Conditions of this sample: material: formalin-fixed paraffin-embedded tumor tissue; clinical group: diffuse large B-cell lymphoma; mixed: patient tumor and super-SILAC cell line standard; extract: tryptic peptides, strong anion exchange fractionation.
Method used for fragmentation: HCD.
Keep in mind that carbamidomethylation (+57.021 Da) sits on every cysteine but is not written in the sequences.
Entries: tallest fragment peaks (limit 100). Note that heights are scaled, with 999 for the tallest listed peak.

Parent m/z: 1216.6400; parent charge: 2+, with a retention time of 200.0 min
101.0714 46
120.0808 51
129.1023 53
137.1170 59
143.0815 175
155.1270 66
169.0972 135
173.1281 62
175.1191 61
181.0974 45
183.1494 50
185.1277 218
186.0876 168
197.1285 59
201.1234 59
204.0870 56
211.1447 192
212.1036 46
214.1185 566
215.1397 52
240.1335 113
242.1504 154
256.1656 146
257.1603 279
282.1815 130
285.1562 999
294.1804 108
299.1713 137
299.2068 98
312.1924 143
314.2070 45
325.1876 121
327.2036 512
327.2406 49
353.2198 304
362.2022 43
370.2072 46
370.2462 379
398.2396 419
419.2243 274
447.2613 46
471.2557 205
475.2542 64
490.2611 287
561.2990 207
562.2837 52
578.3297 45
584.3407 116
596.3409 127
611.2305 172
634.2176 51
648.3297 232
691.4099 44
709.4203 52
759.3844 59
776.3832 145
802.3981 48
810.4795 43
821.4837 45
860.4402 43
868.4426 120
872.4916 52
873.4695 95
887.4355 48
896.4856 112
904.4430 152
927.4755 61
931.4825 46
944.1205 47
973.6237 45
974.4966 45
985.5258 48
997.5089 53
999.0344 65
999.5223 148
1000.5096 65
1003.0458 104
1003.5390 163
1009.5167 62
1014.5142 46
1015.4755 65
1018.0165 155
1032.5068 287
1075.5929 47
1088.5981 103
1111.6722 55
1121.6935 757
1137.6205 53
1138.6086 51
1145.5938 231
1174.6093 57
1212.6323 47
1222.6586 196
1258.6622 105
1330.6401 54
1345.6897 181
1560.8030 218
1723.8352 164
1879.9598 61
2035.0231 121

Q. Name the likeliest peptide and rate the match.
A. AAAALPTLYSQSLLQQQSAAGSQK
Assignment confidence: secure, 99%
Alternatives: none

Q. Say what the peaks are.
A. 101.0714: Imm-Q; 129.1023: y1-H2O+; 143.0815: b2+; 173.1281: internal SL-CO; 183.1494: internal LP-CO; 185.1277: internal AL; 197.1285: internal TL-H2O; 201.1234: internal SL; 211.1447: internal LP; 214.1185: b3+; 215.1397: internal TL; 242.1504: internal LQ; 256.1656: internal AAL; 257.1603: y2-H2O+; 282.1815: internal ALP; 285.1562: b4+; 294.1804: internal LPT-H2O; 312.1924: internal LPT; 314.2070: internal SLL; 327.2036: internal AAAL; 353.2198: internal AALP; 362.2022: y3+; 370.2072: internal LQQ; 370.2462: a5+; 398.2396: b5+; 419.2243: y4+; 475.2542: internal PTLY; 490.2611: y5+; 561.2990: y6+; 562.2837: internal PTLYS; 578.3297: b7-H2O+; 596.3409: b7+; 648.3297: y7+; 691.4099: b8-H2O+; 709.4203: b8+; 776.3832: y8+; 872.4916: b9+; 887.4355: y9-NH3+; 904.4430: y9+; 1009.5167: y19-NH3++; 1015.4755: y10-NH3+; 1018.0165: y19++; 1032.5068: y10+; 1145.5938: y11+; 1174.6093: b12+; 1258.6622: y12+; 1345.6897: y13+; 1560.8030: y15+; 1723.8352: y16+; 2035.0231: y19+

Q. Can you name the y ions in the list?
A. y3, y4, y5, y6, y7, y8, y9, y10, y11, y12, y13, y15, y16 and y19.